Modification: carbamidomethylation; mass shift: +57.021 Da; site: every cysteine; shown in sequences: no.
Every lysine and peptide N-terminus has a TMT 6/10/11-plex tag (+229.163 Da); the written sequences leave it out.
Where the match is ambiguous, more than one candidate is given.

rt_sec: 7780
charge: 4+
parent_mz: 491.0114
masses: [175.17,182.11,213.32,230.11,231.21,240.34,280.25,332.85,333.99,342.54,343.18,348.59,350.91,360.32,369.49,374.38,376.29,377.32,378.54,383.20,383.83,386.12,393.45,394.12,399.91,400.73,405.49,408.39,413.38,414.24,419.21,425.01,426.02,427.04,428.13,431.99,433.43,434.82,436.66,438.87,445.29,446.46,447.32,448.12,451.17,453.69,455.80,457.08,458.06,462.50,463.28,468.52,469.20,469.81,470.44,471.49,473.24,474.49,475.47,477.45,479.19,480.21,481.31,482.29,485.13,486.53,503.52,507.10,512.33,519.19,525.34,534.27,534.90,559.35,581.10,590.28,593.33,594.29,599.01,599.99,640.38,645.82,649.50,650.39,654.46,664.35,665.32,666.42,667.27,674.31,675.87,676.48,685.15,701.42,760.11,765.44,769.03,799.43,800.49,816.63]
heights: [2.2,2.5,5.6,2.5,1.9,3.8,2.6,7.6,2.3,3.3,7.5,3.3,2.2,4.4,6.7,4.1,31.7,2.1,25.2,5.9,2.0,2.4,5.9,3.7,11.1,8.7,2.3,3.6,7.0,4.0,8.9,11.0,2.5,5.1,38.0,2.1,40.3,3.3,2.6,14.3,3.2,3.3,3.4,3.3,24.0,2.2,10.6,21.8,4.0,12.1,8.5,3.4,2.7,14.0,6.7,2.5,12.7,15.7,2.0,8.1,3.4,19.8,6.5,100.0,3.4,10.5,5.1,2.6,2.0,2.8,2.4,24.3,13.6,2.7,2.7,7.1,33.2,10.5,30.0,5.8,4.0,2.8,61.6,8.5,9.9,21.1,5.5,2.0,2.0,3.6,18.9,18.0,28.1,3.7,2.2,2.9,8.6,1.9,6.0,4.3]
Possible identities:
- YSLATEEIERDLHR: 0.99
Modifications: only the fixed ones
Formula: C82[13C]4H138N23[15N]O28
Explained intensity: 36%
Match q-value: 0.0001
Neutral mass: 1960.016 Da
Fragment assignments:
649.50 y10++
433.43 y10+++
593.33 b3
599.01 y9++
685.15 y11++
534.27 y8++
457.08 y11+++
664.35 b4
480.21 b2
469.81 y7++
425.01 y3
486.53 prec-H2O++++
594.29 b3 M+1
769.03 b11++
481.31 b2 M+1
665.32 b4 M+1
765.44 b5
426.02 y3 M+1
175.17 y1

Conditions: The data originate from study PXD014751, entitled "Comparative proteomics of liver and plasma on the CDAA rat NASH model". Derived from Rattus norvegicus. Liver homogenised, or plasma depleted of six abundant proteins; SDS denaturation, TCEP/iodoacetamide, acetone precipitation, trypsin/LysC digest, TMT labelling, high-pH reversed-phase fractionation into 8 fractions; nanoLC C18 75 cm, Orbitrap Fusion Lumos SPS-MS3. Sample conditions: strain: Han Wistar (RjHan:WI); time: 12 weeks on diet; diet: CDAA and CSAA animals mixed in one TMT plex. The digesting enzyme was trypsin. The mass spectrometer used was Orbitrap Fusion Lumos, with CID as the fragmentation method. Fragments were measured at unit resolution, so match them within 0.5 m/z.